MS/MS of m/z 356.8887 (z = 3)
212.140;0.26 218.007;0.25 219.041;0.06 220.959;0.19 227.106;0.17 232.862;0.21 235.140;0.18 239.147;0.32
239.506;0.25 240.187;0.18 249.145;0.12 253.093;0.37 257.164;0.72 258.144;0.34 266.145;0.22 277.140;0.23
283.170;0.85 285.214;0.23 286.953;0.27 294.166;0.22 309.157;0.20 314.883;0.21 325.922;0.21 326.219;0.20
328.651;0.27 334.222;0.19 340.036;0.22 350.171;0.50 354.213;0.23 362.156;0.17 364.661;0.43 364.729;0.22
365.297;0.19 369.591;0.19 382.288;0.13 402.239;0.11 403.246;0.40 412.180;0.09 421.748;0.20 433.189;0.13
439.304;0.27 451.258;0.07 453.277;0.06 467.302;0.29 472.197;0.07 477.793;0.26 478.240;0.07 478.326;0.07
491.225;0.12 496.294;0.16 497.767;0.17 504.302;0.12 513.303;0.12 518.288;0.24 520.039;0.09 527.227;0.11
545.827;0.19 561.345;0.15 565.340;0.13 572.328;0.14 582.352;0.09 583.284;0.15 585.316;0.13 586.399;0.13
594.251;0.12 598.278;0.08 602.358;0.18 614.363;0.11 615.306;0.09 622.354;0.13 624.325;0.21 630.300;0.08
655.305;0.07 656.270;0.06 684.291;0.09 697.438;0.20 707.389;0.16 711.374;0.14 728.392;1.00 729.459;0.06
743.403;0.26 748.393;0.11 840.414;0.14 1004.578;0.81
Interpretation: KGAPLVTQVR (likely, 70%)
Neutral mass: 1067.644 Da
What each peak is: 239.147 (b3-H2O) | 257.164 (b3) | 326.219 (a4) | 354.213 (b4) | 402.239 (y3) | 439.304 (a5) | 467.302 (b5) | 602.358 (y5) | 697.438 (y6-H2O)

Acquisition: Sample organism: Saccharomyces cerevisiae. Experimental condition: material: mitochondria. The protease here was trypsin. Measurements were performed with impact II as the instrument. Fragment m/z values are singly charged equivalents where a charge could be assigned, and as recorded otherwise.